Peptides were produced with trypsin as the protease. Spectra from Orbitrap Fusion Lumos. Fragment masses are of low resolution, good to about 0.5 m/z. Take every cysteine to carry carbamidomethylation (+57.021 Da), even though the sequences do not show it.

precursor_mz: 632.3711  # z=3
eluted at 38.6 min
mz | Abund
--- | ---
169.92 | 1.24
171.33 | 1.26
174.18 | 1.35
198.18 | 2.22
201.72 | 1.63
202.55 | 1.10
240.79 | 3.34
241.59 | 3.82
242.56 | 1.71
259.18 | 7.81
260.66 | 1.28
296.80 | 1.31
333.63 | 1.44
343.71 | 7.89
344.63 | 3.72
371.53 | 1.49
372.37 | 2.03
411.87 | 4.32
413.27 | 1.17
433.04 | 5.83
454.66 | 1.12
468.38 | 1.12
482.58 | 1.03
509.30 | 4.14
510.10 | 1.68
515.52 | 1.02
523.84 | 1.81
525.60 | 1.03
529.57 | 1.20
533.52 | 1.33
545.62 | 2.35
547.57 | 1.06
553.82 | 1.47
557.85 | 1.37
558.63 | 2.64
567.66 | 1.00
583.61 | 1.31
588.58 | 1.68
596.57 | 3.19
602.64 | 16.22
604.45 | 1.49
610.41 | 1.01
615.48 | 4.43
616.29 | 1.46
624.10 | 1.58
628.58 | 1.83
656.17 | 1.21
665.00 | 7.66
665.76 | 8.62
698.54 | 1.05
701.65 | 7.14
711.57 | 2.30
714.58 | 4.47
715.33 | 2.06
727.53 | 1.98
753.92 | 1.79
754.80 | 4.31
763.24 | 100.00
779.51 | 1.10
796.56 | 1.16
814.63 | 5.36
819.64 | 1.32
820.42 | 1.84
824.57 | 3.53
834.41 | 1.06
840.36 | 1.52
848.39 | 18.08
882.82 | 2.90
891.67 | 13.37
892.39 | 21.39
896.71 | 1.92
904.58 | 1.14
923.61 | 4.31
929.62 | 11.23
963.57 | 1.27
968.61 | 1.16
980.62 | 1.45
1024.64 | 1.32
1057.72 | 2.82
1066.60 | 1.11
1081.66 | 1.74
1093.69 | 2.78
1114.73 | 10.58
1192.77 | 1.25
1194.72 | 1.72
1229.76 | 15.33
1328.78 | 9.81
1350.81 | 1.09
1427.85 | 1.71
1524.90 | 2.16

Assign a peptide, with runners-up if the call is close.
ISGLPVVDGKDLVGIVTGR
Assignment confidence: confident

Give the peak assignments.
372.37 is y11+++, 509.30 is y15+++, 615.48 is y12++, 665.00 is y13++, 701.65 is y7, 714.58 is y14++, 763.24 is y15++, 814.63 is y8, 848.39 is y17++, 891.67 is y18++, 929.62 is y9, 1057.72 is y10, 1114.73 is y11, 1229.76 is y12, 1328.78 is y13, 1524.90 is y15

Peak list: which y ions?
y7, y8, y9, y10, y11, y12, y13, y14, y15, y17 and y18.

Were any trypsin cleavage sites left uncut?
1, namely after K10.